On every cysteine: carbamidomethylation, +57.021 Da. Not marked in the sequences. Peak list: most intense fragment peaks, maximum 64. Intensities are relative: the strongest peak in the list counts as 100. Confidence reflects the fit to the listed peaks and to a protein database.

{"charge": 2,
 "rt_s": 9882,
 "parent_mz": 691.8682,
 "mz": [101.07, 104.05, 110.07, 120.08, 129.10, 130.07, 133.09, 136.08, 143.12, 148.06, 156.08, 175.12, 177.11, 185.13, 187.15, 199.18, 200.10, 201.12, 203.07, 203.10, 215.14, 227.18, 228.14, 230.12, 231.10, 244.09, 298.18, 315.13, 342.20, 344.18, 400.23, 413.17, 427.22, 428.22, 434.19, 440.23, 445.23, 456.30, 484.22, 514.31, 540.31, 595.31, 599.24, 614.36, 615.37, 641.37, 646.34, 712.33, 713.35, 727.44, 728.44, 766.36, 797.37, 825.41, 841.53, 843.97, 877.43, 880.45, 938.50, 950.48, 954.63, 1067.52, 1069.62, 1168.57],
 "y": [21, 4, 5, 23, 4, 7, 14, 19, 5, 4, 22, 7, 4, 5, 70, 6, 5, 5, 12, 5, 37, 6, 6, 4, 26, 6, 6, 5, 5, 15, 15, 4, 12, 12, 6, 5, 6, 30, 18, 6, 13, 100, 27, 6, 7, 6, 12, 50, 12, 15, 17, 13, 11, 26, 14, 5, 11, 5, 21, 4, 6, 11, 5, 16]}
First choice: TLTELILDAQEH (confidence 99%)
PTMs: none
Calculated mass: 1381.7089 Da
Precursor mass error: +9.3 ppm
Neutral mass: 1381.722 Da
Identified fragments:
156.08,y1+
413.17,y3+
484.22,y4+
599.24,y5+
712.33,y6+
825.41,y7+
938.50,y8+
215.14,b2+
445.23,b4+
298.18,b3-H2O+
427.22,b4-H2O+
540.31,b5-H2O+
187.15,a2+
315.13,internal DAQ
342.20,internal ILD
344.18,internal LTE
428.22,internal LDAQ
101.07,Q immonium
110.07,H immonium

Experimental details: This sample is of Homo sapiens origin. Sample conditions: method: Q Exactive, LC-MS/MS. Fragmentation = HCD.